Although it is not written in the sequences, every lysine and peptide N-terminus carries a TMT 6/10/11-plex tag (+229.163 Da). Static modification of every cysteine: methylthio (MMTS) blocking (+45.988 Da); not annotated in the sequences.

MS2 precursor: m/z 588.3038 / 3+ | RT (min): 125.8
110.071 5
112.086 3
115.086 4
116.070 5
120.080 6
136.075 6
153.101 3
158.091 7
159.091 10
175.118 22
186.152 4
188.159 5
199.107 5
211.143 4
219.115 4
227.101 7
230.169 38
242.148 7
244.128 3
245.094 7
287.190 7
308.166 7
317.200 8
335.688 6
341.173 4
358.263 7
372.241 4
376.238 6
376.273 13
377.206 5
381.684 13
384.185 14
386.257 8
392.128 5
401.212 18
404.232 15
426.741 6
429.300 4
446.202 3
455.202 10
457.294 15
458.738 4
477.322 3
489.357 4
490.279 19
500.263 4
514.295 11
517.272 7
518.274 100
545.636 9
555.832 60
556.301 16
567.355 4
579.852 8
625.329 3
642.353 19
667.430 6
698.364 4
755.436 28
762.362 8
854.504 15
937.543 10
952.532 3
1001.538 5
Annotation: 175.118 [y1], 401.212 [y3], 514.295 [y4], 642.353 [y5], 755.436 [y6], 854.504 [y7], 1001.538 [y8], 317.200 [b1], 404.232 [b2], 518.274 [b3], 762.362 [b5], 158.091 [y1-NH3], 384.185 [y3-NH3], 625.329 [y5-NH3], 937.543 [y8-CH4SO], 500.263 [b3-H2O], 698.364 [b5-CH4SO], 376.238 [a2], 490.279 [a3], 199.107 [internal PE-CO], 211.143 [internal LP], 227.101 [internal PE], 242.148 [internal LQ], 245.094 [internal PM[Oxidation]], 392.128 [internal PM[Oxidation]M[Oxidation]], 112.086 [imm. R-NH3], 230.169 [intact tag]
Candidate: SSNPM[Oxidation]M[Oxidation]VLQLPER [firm]
PTMs: oxidation on M5 and oxidation on M6
Molecular formula: C71[13C]4H128N19[15N]O24S2
Precursor mass error: -3.4 ppm
Explained intensity: 58%
Bonds covered: 10 of 12
Measured neutral mass: 1761.890 Da

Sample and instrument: The study covers Mus musculus and Rattus norvegicus. Digested with trypsin. Tandem mass spectra were obtained on Q Exactive HF.